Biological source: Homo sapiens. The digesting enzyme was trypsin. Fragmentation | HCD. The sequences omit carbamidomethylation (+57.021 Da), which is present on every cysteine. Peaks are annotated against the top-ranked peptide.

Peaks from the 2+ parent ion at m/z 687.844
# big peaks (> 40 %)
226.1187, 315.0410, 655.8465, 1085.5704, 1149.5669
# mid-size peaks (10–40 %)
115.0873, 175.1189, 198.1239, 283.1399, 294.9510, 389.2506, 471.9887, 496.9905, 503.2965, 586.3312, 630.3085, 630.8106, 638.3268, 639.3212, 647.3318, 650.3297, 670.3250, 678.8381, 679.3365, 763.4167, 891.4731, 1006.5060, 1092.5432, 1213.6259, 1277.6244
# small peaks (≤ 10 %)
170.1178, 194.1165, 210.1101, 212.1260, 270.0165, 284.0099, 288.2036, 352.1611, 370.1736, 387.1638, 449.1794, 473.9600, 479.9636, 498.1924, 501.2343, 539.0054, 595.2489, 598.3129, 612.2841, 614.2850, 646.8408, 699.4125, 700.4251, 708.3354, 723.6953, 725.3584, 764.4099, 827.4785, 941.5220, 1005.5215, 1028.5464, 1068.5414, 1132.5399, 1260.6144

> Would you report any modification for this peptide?
Yes. Reportable: oxidation on M8.

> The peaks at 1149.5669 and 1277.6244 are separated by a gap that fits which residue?
Measured gap 128.0575 versus residue mass 128.0586: a match to glutamine (Q).

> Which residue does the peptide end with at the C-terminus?
Arginine [R].

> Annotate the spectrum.
y1 +R = 175.12, y2 +L = 288.20, y3 +T = 389.25, y4 +N = 503.30, y5 +M[Oxidation] = 650.33, y6 +L = 763.42, y7 +Q = 891.47, y8 +N = 1005.52, y9 +S = 1092.54, y10 +G = 1149.57, y11 +Q = 1277.62, y11(2+) = 639.32, b2 +PQ = 226.12, b3 +G = 283.14, b4 +S = 370.17, b7 +NQL = 725.36, y5-CH4SO = 586.33, y6-CH4SO = 699.41, y7-CH4SO = 827.48, y8-CH4SO = 941.52, y9-CH4SO = 1028.55, y10-CH4SO = 1085.57, y10-NH3 = 1132.54, y11-CH4SO = 1213.63, y11-NH3 = 1260.61, y11-H2O(2+) = 630.31, y11-NH3(2+) = 630.81, b4-H2O = 352.16, b6-NH3 = 595.25, b7-NH3 = 708.34, a2 = 198.12, precursor-CH4SO(2+) = 655.85, precursor-H2O(2+) = 678.84, precursor-NH3(2+) = 679.34, internal QGSN = 387.16

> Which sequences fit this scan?
PQGSNQLM[Oxidation]NTLR
How sure: 99%

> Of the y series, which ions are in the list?
y1, y2, y3, y4, y5, y6, y7, y8, y9, y10 and y11.

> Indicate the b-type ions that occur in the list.
b2, b3, b4 and b7.